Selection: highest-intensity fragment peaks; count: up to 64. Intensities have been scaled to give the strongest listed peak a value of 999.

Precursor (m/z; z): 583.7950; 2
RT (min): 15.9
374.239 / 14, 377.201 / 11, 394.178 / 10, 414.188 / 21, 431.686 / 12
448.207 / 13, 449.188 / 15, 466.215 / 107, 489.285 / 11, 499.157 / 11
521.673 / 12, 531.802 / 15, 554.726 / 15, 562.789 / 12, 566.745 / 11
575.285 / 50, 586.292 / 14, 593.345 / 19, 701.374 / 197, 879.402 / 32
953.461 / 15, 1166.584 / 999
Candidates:
1) GRHDPC(cam)VGIR (prob. 0.70)
2) GRHDPC(cam)VGLR (prob. 0.20)
The sequence fits with Ile and with Leu.
Observed mass: 1165.575 Da
Annotation, taking the likeliest candidate: y6 701.374; y8 953.461; b4 466.215; b8 879.402; b4-H2O 448.207; b4-NH3 449.188; b8-NH3^2+ 431.686; precursor-NH3^2+ 575.285; precursor 1166.584

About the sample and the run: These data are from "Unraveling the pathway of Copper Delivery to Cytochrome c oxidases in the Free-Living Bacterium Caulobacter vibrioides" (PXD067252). This sample is of Caulobacter vibrioides NA1000 origin. Conditions of this sample: strain: NA1000; material: whole cells. The proteins were cleaved with trypsin. The mass spectrometer used for acquisition was timsTOF Pro.